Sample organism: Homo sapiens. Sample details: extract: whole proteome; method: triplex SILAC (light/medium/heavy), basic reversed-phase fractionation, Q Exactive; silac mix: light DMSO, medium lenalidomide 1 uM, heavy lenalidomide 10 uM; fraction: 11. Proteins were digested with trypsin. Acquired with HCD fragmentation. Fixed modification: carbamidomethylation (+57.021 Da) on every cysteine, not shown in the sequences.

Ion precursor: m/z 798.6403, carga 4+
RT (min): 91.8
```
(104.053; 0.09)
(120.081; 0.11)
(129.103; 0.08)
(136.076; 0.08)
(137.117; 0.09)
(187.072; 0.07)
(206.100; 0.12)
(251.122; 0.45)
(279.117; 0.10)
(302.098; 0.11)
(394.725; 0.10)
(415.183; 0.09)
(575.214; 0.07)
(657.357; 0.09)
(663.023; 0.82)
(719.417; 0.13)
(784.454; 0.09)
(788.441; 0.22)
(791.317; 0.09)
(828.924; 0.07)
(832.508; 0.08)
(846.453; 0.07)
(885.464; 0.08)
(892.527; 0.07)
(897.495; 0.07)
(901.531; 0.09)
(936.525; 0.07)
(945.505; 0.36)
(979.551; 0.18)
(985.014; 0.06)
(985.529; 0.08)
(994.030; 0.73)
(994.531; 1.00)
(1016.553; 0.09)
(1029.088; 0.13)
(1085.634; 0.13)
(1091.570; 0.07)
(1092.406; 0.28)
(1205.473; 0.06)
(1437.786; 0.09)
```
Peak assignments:
994.531 → y18++ iso1
663.023 → y18+++
994.030 → y18++
945.505 → y17++
1092.406 → b9
302.098 → GED internal
104.053 → immonium M
415.183 → LGED internal
791.317 → b6
136.076 → immonium Y
129.103 → y1-H2O
846.453 → y15++
985.014 → y18-H2O++
Candidates, best first:
1. WMEACLGEDLPPTTELEEGLRNGVYLAK: possible
Measured neutral mass: 3190.532 Da